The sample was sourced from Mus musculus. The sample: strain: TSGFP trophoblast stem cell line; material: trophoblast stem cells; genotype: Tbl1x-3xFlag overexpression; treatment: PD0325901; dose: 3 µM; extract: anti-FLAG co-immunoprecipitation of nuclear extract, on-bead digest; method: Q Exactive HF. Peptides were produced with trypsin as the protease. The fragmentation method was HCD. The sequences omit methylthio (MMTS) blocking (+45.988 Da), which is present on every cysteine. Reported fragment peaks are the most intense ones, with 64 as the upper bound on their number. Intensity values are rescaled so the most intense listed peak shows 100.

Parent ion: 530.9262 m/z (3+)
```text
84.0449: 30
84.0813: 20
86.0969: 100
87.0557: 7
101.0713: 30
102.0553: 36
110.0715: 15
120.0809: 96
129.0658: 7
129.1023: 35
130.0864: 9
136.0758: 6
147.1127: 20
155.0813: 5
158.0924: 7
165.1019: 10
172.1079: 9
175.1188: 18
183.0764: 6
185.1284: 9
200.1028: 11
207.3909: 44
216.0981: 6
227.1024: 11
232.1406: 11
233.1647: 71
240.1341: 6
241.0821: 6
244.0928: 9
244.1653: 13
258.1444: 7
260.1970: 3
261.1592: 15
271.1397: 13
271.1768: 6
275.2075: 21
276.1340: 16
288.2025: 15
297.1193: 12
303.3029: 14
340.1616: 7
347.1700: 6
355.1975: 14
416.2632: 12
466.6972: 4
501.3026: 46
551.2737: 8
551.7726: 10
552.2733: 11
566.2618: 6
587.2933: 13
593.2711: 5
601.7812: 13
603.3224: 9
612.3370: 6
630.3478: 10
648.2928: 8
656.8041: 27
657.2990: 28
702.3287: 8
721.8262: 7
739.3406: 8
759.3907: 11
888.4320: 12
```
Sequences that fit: {"LFQANEEEEPEKK": 0.99}
Chemical formula: C69H107N17O26; Calculated monoisotopic mass: 1589.7573 Da; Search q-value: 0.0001; Precursor neutral mass: 1589.757 Da
Peak annotations: {"immonium E-H2O": 84.0449, "immonium K-NH3": 84.0813, "immonium L/I": 86.0969, "immonium N": 87.0557, "immonium Q": 101.0713, "immonium E": 102.0553, "immonium F": 120.0809, "y1-H2O": 129.1023, "y1-NH3": 130.0864, "y1": 147.1127, "internal QA-CO": 172.1079, "internal QA": 200.1028, "internal NE-CO": 216.0981, "internal EP": 227.1024, "a2": 233.1647, "internal EK-H2O": 240.1341, "internal NE": 244.0928, "internal EK": 258.1444, "b2": 261.1592, "y2": 275.2075, "internal FQ": 276.1340, "internal FQA": 347.1700, "internal PEK": 355.1975, "y4": 501.3026, "y9++": 566.2618, "y10-NH3++": 593.2711, "y10++": 601.7812, "y5-H2O": 612.3370, "y5": 630.3478, "y11-H2O++": 656.8041, "y11-NH3++": 657.2990, "y12++": 739.3406, "y6": 759.3907, "y7": 888.4320}